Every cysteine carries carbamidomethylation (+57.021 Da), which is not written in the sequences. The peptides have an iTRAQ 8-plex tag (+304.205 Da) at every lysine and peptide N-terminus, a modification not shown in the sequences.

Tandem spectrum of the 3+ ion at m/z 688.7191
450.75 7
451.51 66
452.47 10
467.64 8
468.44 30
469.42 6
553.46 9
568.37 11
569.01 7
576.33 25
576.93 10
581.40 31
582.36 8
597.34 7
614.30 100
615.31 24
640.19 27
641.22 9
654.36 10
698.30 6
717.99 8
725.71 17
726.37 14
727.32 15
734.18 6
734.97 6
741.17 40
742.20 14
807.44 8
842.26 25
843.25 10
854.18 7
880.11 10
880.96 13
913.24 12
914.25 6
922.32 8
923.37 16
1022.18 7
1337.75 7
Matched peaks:
ion	m/z
y1+	451.51
y2+	614.30
y3+	727.32
y4+	842.26
y5+	913.24
b1+	468.44
b2+	581.40
b7++	576.33
b9+	1337.75
b10++	725.71
b11++	807.44
y2-NH3+	597.34
y7-H2O++	569.01
a3+	654.36
y1+ isotope	452.47
b1+ isotope	469.42
b2+ isotope	582.36
y2+ isotope	615.31
y4+ isotope	843.25
y5+ isotope	914.25
Potential peptides:
1) YITP[+15.9949]DQLADLYK [60%]
Neutral mass: 2063.135 Da

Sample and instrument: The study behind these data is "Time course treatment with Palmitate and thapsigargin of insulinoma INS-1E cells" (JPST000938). The sample was obtained from Rattus rattus. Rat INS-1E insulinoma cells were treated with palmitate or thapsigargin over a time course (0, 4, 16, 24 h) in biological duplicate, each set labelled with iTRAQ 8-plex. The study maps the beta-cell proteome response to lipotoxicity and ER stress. The digesting enzyme was trypsin. Fragment spectra were generated by CID and measured on LTQ Orbitrap Velos. Expect fragment mass errors of up to 0.5 m/z.